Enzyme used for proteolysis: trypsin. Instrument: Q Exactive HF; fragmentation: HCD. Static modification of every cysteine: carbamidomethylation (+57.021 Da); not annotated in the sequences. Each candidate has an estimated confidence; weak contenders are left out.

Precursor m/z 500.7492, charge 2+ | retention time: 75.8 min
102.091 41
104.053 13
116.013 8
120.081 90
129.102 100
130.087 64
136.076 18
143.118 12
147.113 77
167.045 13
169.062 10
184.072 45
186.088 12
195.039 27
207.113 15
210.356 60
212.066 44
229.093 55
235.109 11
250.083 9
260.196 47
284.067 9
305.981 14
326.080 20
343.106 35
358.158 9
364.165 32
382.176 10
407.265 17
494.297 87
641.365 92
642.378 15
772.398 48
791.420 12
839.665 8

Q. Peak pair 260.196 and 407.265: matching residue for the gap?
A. Between the peaks lies a gap of 147.069, matching phenylalanine (F), for which the residue mass is 147.068.

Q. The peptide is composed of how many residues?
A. 8 residues long.

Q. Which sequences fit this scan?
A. NNMFSFLK
Assignment confidence: almost certain

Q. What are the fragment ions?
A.
104.053: imm(M)
120.081: imm(F)
129.102: y1-H2O
130.087: y1-NH3
147.113: y1
207.113: internal FS-CO
212.066: b2-NH3
229.093: b2
235.109: internal FS
260.196: y2
343.106: b3-NH3
364.165: internal FSF-H2O
382.176: internal FSF
407.265: y3
494.297: y4
641.365: y5